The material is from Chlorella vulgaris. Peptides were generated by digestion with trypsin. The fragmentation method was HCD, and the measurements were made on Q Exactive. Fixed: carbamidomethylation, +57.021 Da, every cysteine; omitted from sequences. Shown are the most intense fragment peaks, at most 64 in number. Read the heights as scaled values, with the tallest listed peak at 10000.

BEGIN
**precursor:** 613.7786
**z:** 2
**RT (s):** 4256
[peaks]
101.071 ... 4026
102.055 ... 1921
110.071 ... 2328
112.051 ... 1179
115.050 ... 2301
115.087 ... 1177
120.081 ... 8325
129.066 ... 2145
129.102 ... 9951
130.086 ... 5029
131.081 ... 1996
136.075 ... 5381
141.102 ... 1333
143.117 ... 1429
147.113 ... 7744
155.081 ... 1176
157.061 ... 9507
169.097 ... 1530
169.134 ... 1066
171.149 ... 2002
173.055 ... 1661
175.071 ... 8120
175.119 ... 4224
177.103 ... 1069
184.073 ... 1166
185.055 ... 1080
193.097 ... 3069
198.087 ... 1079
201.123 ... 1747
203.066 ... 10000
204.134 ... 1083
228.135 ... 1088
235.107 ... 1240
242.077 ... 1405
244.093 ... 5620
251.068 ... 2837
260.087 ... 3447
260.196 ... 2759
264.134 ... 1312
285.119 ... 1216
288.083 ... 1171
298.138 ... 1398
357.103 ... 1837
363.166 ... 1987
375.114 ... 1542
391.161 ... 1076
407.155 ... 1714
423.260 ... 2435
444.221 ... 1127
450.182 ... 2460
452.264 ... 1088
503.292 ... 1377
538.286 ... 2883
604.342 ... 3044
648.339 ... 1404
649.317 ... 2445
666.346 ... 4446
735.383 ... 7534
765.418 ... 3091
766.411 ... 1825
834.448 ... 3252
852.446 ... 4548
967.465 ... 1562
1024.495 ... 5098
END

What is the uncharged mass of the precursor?
Mass (neutral) 1225.543 Da, computed as (m/z − 1.00728) × 2.

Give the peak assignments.
y1+ 147.113, y2+ 260.196, y3+ 423.260, y4+ 538.286, y5+ 666.346, y6+ 765.418, y7+ 852.446, y8+ 967.465, y9+ 1024.495, b2+ 203.066, b3+ 260.087, b4+ 375.114, y1-H2O+ 129.102, y1-NH3+ 130.086, y5-H2O+ 648.339, y5-NH3+ 649.317, b2-H2O+ 185.055, b3-H2O+ 242.077, b4-H2O+ 357.103, a2+ 175.071, int(DG) 173.055, int(VQ) 228.135, int(QD) 244.093, int(DGD) 288.083, int(QDY) 407.155, immonium Q 101.071, immonium Y 136.075

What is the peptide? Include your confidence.
SDGDSVQDYLK - confident

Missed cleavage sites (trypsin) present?
No missed sites.

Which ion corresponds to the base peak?
The peak at m/z 203.066 is assigned to b2+, which represents the first 2 residues (SD), charge 1+.